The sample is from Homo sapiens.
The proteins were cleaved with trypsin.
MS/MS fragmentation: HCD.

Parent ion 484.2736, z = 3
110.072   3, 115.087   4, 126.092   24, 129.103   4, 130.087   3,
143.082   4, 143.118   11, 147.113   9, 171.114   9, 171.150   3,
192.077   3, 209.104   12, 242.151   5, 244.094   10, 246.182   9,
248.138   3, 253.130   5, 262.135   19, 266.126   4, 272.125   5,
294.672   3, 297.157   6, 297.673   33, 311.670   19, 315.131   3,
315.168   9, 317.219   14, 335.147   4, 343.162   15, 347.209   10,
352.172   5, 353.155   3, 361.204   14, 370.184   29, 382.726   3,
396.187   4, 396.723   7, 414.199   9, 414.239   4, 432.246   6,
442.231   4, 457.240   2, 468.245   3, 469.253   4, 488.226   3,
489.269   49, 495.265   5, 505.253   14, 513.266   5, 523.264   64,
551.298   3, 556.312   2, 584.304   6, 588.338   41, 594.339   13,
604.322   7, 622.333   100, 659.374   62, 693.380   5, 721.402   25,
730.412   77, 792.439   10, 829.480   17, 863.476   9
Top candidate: AHGSK[+42.0106]VVAAVGDAVK, 99%
Modified residues: acetylation on K5
Formula: C63H107N19O20
Explained intensity: 84%
Bonds covered: 13 of 14
Source protein: Hemoglobin subunit zeta (HBZ, P02008)
Location: 58-72
Observed mass: 1449.799 Da
Residues whose order the peaks leave open: A1-H2
Fragment matches:
110.072,imm(H)
115.087,int AA-CO
126.092,imm(K(ac)-NH3)
129.103,y1-H2O
130.087,y1-NH3
143.082,int AA
143.118,imm(K(ac))
147.113,y1
171.114,int VA
209.104,b2
242.151,int VAA
244.094,int GDA
246.182,y2
253.130,b5-H2O(2+)
262.135,b5(2+)
266.126,b3
272.125,int VGD
294.672,y6(2+)
297.157,int GSK[+42.0106]-H2O
311.670,b6(2+)
315.168,int GSK[+42.0106]
317.219,y3
335.147,b4-H2O
343.162,int AVGD
353.155,b4
361.204,b7(2+)
396.723,b8(2+)
414.239,y4-H2O
432.246,y4
489.269,y5
495.265,a5
505.253,b5-H2O
523.264,b5
588.338,y6
594.339,a6
604.322,b6-H2O
622.333,b6
659.374,y7
721.402,b7
730.412,y8
792.439,b8
829.480,y9
863.476,b9